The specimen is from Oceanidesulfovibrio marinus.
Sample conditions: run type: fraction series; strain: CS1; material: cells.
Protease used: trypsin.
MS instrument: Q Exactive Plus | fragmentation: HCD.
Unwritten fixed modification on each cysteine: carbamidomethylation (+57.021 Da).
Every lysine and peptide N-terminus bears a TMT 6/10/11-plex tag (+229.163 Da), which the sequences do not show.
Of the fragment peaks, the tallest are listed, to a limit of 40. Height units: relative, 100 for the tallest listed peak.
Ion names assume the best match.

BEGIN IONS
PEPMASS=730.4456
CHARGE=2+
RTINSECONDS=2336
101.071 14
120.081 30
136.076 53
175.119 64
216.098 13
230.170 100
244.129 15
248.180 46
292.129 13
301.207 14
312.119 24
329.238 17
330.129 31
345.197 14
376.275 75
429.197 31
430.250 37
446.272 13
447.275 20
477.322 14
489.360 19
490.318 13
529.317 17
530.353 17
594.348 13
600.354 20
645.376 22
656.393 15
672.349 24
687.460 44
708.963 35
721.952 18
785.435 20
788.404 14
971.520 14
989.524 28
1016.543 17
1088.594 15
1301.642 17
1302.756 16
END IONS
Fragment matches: whole tag at 230.170, y1 at 376.275, b2 at 430.250, b4 at 600.354, y2 at 489.360, b3 at 529.317, b1 at 301.207, b7 at 971.520
Potential peptides:
1. AEVALEEIK [almost certain]
Modifications: only the fixed ones; Formula: C60[13C]8H116N12[15N]2O20; Error: +4.6 ppm; Share of listed intensity explained: 29%; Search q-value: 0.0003; Species: Oceanidesulfovibrio marinus; Peptide ends: one end was not made by the enzyme; Order not shown by the fragments: L5-E7